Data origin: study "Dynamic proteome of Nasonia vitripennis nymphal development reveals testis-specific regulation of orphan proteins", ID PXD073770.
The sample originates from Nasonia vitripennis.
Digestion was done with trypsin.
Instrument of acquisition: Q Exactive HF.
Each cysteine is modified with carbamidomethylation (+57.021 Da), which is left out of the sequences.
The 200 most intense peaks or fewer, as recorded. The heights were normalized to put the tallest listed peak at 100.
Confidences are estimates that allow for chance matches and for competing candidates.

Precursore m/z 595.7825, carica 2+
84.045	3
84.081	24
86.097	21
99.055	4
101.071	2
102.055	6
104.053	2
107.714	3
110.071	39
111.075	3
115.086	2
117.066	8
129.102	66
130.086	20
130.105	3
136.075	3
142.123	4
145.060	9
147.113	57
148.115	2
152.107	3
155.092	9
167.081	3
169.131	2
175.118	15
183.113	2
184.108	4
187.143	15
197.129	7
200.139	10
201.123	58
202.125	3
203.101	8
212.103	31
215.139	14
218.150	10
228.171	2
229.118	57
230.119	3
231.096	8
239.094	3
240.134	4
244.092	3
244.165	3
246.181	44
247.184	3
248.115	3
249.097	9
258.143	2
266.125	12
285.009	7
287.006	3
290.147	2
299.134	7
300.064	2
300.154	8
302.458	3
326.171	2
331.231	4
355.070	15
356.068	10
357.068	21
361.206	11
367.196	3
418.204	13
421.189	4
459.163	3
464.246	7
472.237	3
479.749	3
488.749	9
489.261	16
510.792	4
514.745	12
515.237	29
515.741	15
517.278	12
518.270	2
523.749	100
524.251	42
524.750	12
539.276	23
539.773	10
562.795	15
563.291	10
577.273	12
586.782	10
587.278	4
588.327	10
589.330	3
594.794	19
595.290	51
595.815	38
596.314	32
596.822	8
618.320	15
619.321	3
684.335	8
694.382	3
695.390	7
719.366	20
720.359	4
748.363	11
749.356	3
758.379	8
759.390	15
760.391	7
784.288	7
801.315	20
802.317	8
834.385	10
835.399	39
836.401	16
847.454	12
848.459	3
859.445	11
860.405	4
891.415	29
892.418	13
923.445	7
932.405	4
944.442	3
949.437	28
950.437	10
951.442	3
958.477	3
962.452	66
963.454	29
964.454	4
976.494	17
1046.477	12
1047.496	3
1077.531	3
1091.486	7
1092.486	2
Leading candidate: VEAGDTTVQDR
Confidence: 90%
Alternatives: none
Monoisotopic mass: 1189.5575 Da; Error: -5.9 ppm; Intensity explained: 23%; Backbone bonds with an ion: 10 of 10; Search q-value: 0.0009; Taxon: Nasonia vitripennis; Precursor neutral mass: 1189.550 Da; Order not shown by the fragments: none
Peaks accounted for: 84.045 (E-H2O immonium) | 101.071 (Q immonium) | 102.055 (E immonium) | 175.118 (y1) | 201.123 (a2) | 202.125 (a2 13C) | 229.118 (b2) | 230.119 (b2 13C) | 244.092 (int AGD) | 290.147 (y2) | 300.154 (b3) | 418.204 (y3) | 517.278 (y4) | 586.782 (parent-H2O^2) | 587.278 (parent-H2O^2 13C) | 618.320 (y5) | 619.321 (y5 13C) | 719.366 (y6) | 834.385 (y7) | 891.415 (y8) | 892.418 (y8 13C) | 944.442 (y9-H2O) | 962.452 (y9) | 963.454 (y9 13C) | 964.454 (y9 13C2) | 1091.486 (y10) | 1092.486 (y10 13C)
Another precursor seems to contribute: GSPNSCVQDVK, charge 2, m/z 595.78; its peaks: 145.060 (b2) | 147.113 (y1) | 246.181 (y2) | 361.206 (y3) | 748.363 (y6) | 835.399 (y7) | 949.437 (y8)